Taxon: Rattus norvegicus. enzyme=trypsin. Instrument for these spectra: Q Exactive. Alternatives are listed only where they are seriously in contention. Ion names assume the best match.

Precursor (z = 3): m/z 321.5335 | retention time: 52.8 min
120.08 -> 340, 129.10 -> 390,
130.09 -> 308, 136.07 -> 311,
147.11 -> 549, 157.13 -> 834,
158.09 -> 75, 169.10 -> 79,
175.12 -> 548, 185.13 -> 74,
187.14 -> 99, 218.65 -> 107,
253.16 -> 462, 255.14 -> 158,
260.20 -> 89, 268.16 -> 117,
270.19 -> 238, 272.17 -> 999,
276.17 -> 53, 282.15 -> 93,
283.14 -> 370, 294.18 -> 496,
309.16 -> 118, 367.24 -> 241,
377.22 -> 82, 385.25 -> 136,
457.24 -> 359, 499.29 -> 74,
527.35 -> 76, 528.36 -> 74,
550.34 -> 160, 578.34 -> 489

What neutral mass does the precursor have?
961.579 Da, i.e. (m/z − 1.00728) × 3.

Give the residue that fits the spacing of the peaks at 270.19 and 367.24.
The residue mass of proline (P) is 97.05, which matches the gap of 97.05.

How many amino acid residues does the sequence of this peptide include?
8 residues in total.

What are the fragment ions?
y(1)-NH3 158.09, y(1) 175.12, b(2)-NH3 253.16, y(2)-NH3 255.14, b(2) 270.19, y(2) 272.17, internal PPN 309.16, b(3) 367.24, y(3) 385.25, y(4) 499.29, a(5) 550.34, b(5) 578.34

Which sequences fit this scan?
LRPPNIPR
How sure: 99%

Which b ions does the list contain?
b2, b3 and b5.

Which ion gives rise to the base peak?
The ion y(2) gives the peak at m/z 272.17; it corresponds to the last 2 residues (PR), charge 1+.